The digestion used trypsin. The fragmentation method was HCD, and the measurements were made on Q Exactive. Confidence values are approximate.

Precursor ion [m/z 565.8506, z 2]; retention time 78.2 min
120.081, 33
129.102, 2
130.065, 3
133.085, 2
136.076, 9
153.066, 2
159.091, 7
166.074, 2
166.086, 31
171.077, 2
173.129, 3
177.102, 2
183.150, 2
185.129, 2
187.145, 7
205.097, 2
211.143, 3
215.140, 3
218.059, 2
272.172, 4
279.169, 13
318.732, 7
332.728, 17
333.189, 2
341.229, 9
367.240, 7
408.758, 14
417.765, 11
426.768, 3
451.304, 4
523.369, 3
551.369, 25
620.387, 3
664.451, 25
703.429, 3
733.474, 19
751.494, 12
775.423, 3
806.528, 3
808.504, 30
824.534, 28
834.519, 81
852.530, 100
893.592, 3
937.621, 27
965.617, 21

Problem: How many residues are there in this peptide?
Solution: The peptide has 10 residues.

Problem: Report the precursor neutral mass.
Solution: Neutral mass: 1129.687 Da; formula: (m/z − 1.00728) × 2.

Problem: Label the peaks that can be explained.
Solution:
y1	166.086
y2	279.169
b2	185.129
b3	341.229
b5	551.369
b6	664.451
b6^2+	332.728
b8	852.530
b8^2+	426.768
b9	965.617
b7-H2O	733.474
b7-H2O^2+	367.240
b8-H2O	834.519
b8-H2O^2+	417.765
a5	523.369
a8	824.534
a9	937.621
int. PL-CO	183.150
int. TI-CO	187.145
int. PL	211.143
int. TI	215.140
immonium F	120.081

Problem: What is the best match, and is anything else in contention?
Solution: IARPLLSTIF, secure

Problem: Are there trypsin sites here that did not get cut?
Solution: Missed cleavages: none.

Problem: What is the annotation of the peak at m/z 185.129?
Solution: m/z 185.129 is due to b2, that is, the first 2 residues (IA), charge 1+.